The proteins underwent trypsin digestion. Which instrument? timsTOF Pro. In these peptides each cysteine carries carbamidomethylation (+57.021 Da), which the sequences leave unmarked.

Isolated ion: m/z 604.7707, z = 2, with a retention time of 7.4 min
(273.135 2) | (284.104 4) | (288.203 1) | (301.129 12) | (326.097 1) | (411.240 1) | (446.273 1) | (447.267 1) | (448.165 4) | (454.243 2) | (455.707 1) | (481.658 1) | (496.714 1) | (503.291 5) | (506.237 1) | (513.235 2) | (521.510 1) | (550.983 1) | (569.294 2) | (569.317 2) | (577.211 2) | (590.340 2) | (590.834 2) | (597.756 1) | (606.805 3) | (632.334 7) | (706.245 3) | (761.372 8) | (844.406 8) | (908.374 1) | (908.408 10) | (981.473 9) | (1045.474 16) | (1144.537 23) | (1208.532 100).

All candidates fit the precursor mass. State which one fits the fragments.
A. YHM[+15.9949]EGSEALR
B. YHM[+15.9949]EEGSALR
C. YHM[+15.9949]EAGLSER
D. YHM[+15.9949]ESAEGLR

Best fit: B

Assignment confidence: high
Marked peaks:
1208.532 → prec
1045.474 → y9
301.129 → b2
908.408 → y8
981.473 → y9-CH4SO
761.372 → y7
632.334 → y6
503.291 → y5
448.165 → b3
706.245 → b5
273.135 → a2
577.211 → b4
446.273 → y4
288.203 → y2